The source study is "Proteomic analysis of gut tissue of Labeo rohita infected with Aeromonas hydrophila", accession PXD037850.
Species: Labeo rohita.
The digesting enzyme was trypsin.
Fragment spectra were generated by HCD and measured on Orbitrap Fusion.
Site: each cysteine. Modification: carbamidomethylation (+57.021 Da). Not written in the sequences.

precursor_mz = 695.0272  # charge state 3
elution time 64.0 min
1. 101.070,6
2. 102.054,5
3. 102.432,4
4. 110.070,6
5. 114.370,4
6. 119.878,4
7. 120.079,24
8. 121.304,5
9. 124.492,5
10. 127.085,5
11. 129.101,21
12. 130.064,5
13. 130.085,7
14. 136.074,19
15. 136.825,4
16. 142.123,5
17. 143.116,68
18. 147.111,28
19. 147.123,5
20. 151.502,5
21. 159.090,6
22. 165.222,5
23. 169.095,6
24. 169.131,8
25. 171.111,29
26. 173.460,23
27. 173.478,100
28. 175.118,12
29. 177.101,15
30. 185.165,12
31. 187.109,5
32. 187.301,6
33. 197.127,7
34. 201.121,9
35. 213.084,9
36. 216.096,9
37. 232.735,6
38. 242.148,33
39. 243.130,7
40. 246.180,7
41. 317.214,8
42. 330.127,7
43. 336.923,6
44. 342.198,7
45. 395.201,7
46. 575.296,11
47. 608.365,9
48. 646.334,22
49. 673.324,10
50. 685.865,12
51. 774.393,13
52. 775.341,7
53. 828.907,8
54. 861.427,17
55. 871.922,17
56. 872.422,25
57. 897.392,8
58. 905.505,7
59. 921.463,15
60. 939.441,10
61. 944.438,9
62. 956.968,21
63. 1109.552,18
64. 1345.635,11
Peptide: GIAVSLGHSTADLSQAEEAVK
Estimated confidence: high, 99%
Error: +0.2 ppm; Explained intensity: 47%; Bonds covered: 11 of 20; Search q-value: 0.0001; Measured neutral mass: 2082.060 Da
Labelled peaks:
immonium Q	101.07
immonium E	102.05
immonium H	110.07
y1-H2O	129.10
y1-NH3	130.09
a2	143.12
y1	147.11
b2	171.11
b3	242.15
y2	246.18
y3	317.21
AEE internal	330.13
SLGH internal	395.20
y5	575.30
y6	646.33
y7	774.39
y8	861.43
y17++	871.92
y17++ iso1	872.42
y18++	921.46
y19++	956.97
b12	1109.55